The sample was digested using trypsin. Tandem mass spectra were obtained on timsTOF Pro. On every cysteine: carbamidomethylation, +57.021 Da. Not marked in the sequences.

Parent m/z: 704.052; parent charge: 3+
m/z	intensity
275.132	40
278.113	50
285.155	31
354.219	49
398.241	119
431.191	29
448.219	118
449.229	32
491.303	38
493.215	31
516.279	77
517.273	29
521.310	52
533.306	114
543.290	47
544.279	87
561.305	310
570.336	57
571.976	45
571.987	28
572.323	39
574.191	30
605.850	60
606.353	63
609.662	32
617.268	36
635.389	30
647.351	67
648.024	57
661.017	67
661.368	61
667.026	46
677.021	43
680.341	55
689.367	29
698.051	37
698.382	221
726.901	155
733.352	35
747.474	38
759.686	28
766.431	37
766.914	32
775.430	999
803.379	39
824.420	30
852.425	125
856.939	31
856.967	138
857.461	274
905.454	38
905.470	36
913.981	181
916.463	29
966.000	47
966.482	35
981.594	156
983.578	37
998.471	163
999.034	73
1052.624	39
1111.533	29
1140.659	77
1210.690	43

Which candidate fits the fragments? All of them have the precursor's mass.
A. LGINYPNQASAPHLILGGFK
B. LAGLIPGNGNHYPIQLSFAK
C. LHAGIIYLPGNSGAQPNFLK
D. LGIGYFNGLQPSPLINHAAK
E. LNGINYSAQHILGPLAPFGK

A

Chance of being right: 99%
Fragment annotation:
278.113 internal NY
285.155 internal GIN
398.241 b4
448.219 internal GINY
491.303 y9 2+
521.310 y5
533.306 a5
543.290 b5-H2O
544.279 b5-NH3
561.305 b5
570.336 y11 2+
605.850 y12 2+
606.353 y12 2+ isotope
609.662 y17 3+
647.351 y18 3+
661.368 y13-NH3 2+
698.051 precursor-H2O 3+
698.382 precursor-NH3 3+
726.901 y14 2+
747.474 y7
766.431 y15-H2O 2+
766.914 y15-NH3 2+
775.430 y15 2+
856.967 y16 2+
905.470 y17-NH3 2+
913.981 y17 2+
981.594 y9
999.034 y19 2+
1052.624 y10
1111.533 b11-H2O
1210.690 y12